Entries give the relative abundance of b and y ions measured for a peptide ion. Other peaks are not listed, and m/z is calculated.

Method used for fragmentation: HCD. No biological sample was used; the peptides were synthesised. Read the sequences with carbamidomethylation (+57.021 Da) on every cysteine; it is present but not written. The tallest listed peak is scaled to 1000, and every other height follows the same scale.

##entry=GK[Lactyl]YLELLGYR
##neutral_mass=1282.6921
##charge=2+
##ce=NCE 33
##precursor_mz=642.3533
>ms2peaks
175.119 / 97 = y1+
258.145 / 559 = b2+
338.182 / 33 = y2+
395.204 / 205 = y3+
421.208 / 209 = b3+
508.288 / 152 = y4+
534.292 / 11 = b4+
621.372 / 217 = y5+
663.335 / 9 = b5+
750.414 / 399 = y6+
776.419 / 11 = b6+
863.499 / 501 = y7+
1026.562 / 1000 = y8+

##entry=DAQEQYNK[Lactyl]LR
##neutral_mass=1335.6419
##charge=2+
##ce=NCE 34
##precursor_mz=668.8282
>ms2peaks
175.119 / 369 = y1+
187.071 / 385 = b2+
288.203 / 254 = y2+
315.130 / 293 = b3+
444.173 / 192 = b4+
488.319 / 180 = y3+
572.231 / 28 = b5+
602.362 / 505 = y4+
735.294 / 13 = b6+
765.425 / 874 = y5+
893.484 / 814 = y6+
1022.527 / 1000 = y7+
1049.453 / 16 = b8+
1150.585 / 112 = y8+

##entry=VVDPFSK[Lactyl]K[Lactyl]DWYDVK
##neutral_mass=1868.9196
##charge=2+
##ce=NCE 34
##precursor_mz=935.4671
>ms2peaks
147.113 / 497 = y1+
199.144 / 455 = b2+
246.181 / 811 = y2+
314.171 / 381 = b3+
361.208 / 500 = y3+
411.224 / 59 = b4+
524.271 / 458 = y4+
558.292 / 55 = b5+
710.351 / 589 = y5+
730.359 / 38 = y10++
778.885 / 349 = y11++
825.378 / 552 = y6+
1025.494 / 635 = y7+
1225.610 / 321 = y8+
1312.642 / 1000 = y9+
1459.710 / 292 = y10+
1556.763 / 370 = y11+
1671.790 / 151 = y12+

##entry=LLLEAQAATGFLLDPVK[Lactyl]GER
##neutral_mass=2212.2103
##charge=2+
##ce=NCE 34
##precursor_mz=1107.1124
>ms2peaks
175.119 / 161 = y1+
227.175 / 174 = b2+
304.162 / 29 = y2+
340.259 / 31 = b3+
361.183 / 37 = y3+
469.302 / 21 = b4+
540.339 / 28 = b5+
561.299 / 37 = y4+
660.367 / 15 = y5+
757.420 / 1000 = y6+
872.447 / 85 = y7+
985.531 / 47 = y8+
1098.615 / 68 = y9+
1245.684 / 50 = y10+
1302.705 / 133 = y11+
1403.753 / 137 = y12+
1474.790 / 128 = y13+
1545.827 / 88 = y14+
1673.886 / 23 = y15+
1744.923 / 20 = y16+

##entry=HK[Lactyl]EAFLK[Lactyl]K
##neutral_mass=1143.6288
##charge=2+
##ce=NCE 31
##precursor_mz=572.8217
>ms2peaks
147.113 / 840 = y1+
269.635 / 10 = b4++
338.182 / 975 = b2+
343.169 / 6 = b5++
347.229 / 1000 = y2+
399.711 / 4 = b6++
460.313 / 229 = y3+
467.225 / 160 = b3+
499.769 / 29 = b7++
504.292 / 67 = y7++
538.262 / 257 = b4+
607.381 / 134 = y4+
678.419 / 263 = y5+
685.330 / 535 = b5+
798.414 / 784 = b6+
807.461 / 619 = y6+
998.531 / 321 = b7+
1007.577 / 554 = y7+

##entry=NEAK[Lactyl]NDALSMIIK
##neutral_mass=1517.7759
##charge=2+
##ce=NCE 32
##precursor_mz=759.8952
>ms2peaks
147.113 / 425 = y1+
244.093 / 1000 = b2+
260.197 / 288 = y2+
315.130 / 244 = b3+
373.281 / 113 = y3+
504.321 / 91 = y4+
591.353 / 285 = y5+
629.289 / 42 = b5+
704.438 / 69 = y6+
775.475 / 89 = y7+
815.353 / 9 = b7+
890.502 / 153 = y8+
1004.544 / 429 = y9+
1204.661 / 191 = y10+
1259.594 / 13 = b11+
1275.698 / 241 = y11+

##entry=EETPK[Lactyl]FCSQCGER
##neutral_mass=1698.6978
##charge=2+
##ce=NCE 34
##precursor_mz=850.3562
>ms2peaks
175.119 / 1000 = y1+
259.092 / 958 = b2+
304.162 / 115 = y2+
360.140 / 108 = b3+
361.183 / 344 = y3+